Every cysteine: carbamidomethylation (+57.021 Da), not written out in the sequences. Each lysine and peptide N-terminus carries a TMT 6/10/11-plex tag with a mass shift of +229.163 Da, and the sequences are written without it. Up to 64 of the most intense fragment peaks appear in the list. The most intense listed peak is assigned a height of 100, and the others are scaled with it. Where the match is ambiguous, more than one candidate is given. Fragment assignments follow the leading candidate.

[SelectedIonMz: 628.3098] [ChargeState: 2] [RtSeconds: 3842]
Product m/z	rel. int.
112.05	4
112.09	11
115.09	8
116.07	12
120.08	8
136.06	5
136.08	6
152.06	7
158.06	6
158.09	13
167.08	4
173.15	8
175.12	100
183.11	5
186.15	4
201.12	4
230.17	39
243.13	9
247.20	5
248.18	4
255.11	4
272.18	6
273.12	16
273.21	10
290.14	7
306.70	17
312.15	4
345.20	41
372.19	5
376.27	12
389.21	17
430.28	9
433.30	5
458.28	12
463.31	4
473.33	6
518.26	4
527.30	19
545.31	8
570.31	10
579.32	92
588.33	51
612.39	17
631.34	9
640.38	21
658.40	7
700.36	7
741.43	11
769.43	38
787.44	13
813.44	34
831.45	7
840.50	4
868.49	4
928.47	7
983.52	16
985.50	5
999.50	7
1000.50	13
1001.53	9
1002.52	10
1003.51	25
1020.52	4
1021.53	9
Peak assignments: 175.12: y1 +R, 290.14: y2 +D, 389.21: y3 +V, 518.26: y4 +E, 631.34: y5 +L, 345.20: b1 +D, 458.28: b2 +L, 158.09: y1-NH3, 273.12: y2-NH3, 372.19: y3-NH3, 700.36: y6-H3PO4, 813.44: y7-H3PO4, 527.30: b3-H3PO4, 640.38: b4-H3PO4, 769.43: b5-H3PO4, 868.49: b6-H3PO4, 983.52: b7-H3PO4, 430.28: a2, 579.32: prec-H3PO4++, 243.13: internal-LE, 112.09: Imm-R-NH3, 230.17: whole tag
Interpretation: DLS[Phospho]LEVDR
Posterior probability: 0.99
Modified residues: phosphorylation on S3 | Chemical formula: C47[13C]4H88N12[15N]O21P | Calculated monoisotopic mass: 1254.6060 Da | Cleavages seen: 7 of 7 | Protein match: E3 ubiquitin-protein ligase UBR5 (UBR5, O95071) | Location: 2239-2246 | Organism: Homo sapiens

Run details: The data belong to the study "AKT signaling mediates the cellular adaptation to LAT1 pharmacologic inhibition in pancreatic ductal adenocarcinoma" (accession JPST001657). The sample is from Homo sapiens. The peptides come from proteins digested with trypsin. What were the spectra measured on? Q Exactive.